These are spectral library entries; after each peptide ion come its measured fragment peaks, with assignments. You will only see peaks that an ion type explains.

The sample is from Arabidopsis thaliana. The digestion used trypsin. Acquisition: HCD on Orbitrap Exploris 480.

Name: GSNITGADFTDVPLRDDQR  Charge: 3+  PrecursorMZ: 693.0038
120.081  6 imm. F; 127.050  4 b2-H2O; 145.061  8 b2; 159.076  3 int. TG;
175.119  13 y1; 200.139  16 int. NI-CO; 202.082  3 int. SN; 215.138  3 int. IT;
228.134  4 int. NI; 231.108  4 a3; 241.093  10 b3-H2O; 244.092  5 int. DQ;
259.103  30 b3; 286.150  4 y2-NH3; 303.177  100 y2; 344.193  18 a4;
345.140  4 int. TGAD; 372.187  8 b4; 418.202  8 y3; 450.237  5 y7^2+;
456.208  4 b5-NH3; 473.233  6 b5; 499.771  38 y8^2+; 607.809  4 y10^2+;
681.343  25 y11^2+; 738.856  13 y12^2+; 774.378  10 y13^2+; 802.885  53 y14^2+;
844.398  3 y15-H2O^2+; 844.903  5 y15-NH3^2+; 853.410  99 y15^2+; 882.440  14 y7-NH3;
899.469  3 y7; 909.957  10 y16^2+
Confidence: near certain, 99%

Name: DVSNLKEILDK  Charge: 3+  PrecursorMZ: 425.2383
129.102  100 y1-H2O; 130.086  24 y1-NH3; 147.113  34 y1; 187.107  74 a2;
215.102  6 b2; 262.139  13 y2; 488.306  6 y4; 530.309  26 y9^2+;
617.349  7 y5; 745.438  8 y6; 858.523  6 y7
Confidence: near certain, 99%

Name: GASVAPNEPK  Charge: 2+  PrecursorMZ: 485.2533
129.066  31 b2; 129.102  100 y1-H2O; 130.087  38 y1-NH3; 147.113  57 y1;
198.088  19 b3-H2O; 216.098  16 b3; 226.155  16 y2-H2O; 244.165  30 y2;
297.156  14 b4-H2O; 341.144  23 int. PNE; 584.304  69 y5; 597.297  14 b7;
655.340  92 y6; 841.443  14 y8
Confidence: near certain, 99%